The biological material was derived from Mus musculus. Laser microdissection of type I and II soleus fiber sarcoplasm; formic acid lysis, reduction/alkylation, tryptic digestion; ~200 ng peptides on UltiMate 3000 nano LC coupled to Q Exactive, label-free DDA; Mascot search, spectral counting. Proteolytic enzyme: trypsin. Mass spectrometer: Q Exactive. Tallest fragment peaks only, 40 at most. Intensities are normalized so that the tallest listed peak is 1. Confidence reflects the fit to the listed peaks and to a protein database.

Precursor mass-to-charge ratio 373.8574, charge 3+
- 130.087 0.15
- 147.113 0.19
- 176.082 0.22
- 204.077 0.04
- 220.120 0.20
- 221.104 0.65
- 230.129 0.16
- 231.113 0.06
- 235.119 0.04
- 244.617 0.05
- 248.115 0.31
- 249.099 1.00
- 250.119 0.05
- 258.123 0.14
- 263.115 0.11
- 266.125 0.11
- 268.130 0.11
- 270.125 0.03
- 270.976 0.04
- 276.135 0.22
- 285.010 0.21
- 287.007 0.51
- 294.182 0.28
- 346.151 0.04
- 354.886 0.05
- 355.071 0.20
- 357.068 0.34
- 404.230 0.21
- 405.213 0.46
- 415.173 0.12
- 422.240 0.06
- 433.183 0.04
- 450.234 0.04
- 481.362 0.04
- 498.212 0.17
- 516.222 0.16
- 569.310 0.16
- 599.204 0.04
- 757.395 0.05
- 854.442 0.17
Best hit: QHPSTFQFK
Conf.: 99%
Molecular formula: C52H74N14O14 | Calculated mass: 1118.5509 Da | Precursor error: -0.5 ppm | Share of listed intensity explained: 48% | Cleavages seen: 6 of 8 | Species: Mus musculus
Labelled peaks:
y1-NH3 130.087
y1 147.113
internal HP 235.119
b2-H2O 248.115
b2-NH3 249.099
b2 266.125
b5 2+ 276.135
y2 294.182
b3-NH3 346.151
y3-H2O 404.230
y3-NH3 405.213
y3 422.240
b4-NH3 433.183
y4 569.310
y6 757.395
y7 854.442